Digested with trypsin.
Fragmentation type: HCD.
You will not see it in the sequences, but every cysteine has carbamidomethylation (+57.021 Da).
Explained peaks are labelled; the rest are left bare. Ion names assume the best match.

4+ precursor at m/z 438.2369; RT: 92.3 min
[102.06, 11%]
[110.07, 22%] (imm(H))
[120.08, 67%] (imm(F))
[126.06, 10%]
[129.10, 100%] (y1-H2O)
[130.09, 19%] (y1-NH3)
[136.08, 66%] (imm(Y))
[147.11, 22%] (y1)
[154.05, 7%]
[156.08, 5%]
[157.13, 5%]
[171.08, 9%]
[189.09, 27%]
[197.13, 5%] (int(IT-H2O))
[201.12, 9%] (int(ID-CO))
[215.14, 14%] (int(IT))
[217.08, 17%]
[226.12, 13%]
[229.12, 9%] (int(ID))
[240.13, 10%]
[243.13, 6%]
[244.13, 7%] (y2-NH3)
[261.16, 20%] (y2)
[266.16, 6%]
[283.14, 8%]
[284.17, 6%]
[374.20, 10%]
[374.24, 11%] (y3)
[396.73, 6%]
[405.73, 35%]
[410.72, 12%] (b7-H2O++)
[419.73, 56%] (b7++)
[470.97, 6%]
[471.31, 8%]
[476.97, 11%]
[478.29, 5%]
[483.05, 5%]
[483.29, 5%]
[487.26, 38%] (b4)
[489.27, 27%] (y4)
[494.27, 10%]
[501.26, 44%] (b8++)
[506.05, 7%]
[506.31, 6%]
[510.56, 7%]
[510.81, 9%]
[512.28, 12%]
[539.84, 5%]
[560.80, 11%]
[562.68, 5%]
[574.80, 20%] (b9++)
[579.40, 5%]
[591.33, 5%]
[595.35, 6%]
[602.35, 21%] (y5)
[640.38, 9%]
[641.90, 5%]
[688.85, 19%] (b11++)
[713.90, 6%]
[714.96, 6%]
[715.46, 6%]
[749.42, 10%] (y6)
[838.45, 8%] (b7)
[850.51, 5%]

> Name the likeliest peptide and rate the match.
SKDRITHYFIDLNK (confidence 99%)